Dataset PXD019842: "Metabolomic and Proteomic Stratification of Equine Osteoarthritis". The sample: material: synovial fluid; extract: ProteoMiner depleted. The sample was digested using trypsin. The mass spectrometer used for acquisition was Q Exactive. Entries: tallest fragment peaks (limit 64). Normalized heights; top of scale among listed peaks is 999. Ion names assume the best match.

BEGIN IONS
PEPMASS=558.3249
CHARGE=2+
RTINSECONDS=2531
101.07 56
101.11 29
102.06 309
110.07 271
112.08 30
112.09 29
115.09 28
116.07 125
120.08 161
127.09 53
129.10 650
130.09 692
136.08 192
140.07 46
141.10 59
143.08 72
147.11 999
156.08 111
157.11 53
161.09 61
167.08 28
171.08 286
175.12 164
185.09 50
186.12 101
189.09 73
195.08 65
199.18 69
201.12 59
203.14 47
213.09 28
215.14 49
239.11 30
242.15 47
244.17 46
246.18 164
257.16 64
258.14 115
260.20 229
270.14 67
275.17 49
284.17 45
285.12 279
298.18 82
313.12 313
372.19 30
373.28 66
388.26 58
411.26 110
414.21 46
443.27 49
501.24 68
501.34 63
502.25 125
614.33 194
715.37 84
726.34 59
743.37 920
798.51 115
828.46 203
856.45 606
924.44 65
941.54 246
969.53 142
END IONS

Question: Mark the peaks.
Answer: 147.11 is y1, 260.20 is y2, 373.28 is y3, 414.21 is b3, 501.24 is b4, 614.33 is b5, 743.37 is b6, 372.19 is b6^2, 856.45 is b7, 969.53 is b8, 129.10 is y1-H2O, 130.09 is y1-NH3, 726.34 is b6-NH3, 715.37 is a6, 828.46 is a7, 941.54 is a8, 201.12 is int. SL, 101.07 is immonium Q, 101.11 is immonium K, 102.06 is immonium E, 112.09 is immonium R-NH3

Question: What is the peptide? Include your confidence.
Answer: RQESLELIK (near certain)

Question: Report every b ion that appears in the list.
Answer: b3, b4, b5, b6, b7 and b8.